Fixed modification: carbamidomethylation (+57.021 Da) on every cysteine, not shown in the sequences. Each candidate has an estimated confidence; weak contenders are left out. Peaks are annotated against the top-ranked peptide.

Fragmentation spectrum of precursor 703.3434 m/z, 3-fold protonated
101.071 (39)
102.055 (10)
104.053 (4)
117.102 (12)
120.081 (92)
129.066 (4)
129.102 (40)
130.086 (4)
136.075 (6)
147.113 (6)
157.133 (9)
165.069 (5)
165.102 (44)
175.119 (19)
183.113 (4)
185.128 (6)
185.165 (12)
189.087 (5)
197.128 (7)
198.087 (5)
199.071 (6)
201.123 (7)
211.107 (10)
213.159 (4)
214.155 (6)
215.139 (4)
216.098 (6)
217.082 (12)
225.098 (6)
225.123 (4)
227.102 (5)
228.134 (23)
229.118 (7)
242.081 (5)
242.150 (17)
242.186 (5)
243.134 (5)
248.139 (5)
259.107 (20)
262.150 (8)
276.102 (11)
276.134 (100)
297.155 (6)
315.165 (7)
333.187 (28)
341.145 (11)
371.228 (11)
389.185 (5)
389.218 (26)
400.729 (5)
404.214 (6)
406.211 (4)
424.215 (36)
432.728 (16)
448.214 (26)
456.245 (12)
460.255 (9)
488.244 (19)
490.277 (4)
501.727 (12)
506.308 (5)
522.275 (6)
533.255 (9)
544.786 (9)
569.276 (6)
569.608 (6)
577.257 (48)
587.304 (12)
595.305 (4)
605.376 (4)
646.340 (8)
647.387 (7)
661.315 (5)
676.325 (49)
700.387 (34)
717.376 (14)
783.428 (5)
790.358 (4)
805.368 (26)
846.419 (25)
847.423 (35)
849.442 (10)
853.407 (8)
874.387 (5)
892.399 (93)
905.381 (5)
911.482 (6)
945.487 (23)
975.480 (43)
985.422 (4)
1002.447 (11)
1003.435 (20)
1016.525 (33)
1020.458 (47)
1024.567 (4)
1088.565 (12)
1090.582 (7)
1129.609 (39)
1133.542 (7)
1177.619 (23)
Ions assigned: y1+ +R at 175.12, y2+ +S at 262.15, y3+ +A at 333.19, y4+ +D at 448.21, y5+ +E at 577.26, y6+ +V at 676.33, y7+ +E at 805.37, y8+ +S at 892.40, y9+ +Q at 1020.46, y10+ +L at 1133.54, b2+ +KL at 242.19, b3+ +E at 371.23, b5+ +TD at 587.30, b6+ +L at 700.39, b7+ +M(+15.99) at 847.42, b7++ at 424.22, b8+ +Q at 975.48, b8++ at 488.24, b9+ +L at 1088.57, b9++ at 544.79, y4-NH3++ at 216.10, y8-H2O+ at 874.39, y9-H2O+ at 1002.45, y9-NH3+ at 1003.44, y9-H2O++ at 501.73, b7-CH4SO+ at 783.43, b8-CH4SO+ at 911.48, b9-CH4SO+ at 1024.57, int. LM(+15.99)Q at 389.19, immonium Q at 101.07, immonium E at 102.06, immonium M at 104.05
Putative peptide: KLETDLM(+15.99)QLQSEVEDASR
ID confidence: 99%
Molecular formula: C86H146N24O35S
Calculated mass: 2107.0103 Da
Mass error: -0.9 ppm
Share of listed intensity explained: 44%
Taxon: Homo sapiens
Observed mass: 2107.008 Da

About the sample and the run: Derived from Homo sapiens. Sample conditions: method: strong cation exchange fractionation; extract: strong cation exchange peptide fraction; fraction: SCX fraction 5. Peptides were produced with trypsin as the protease. Ion dissociation was performed by HCD.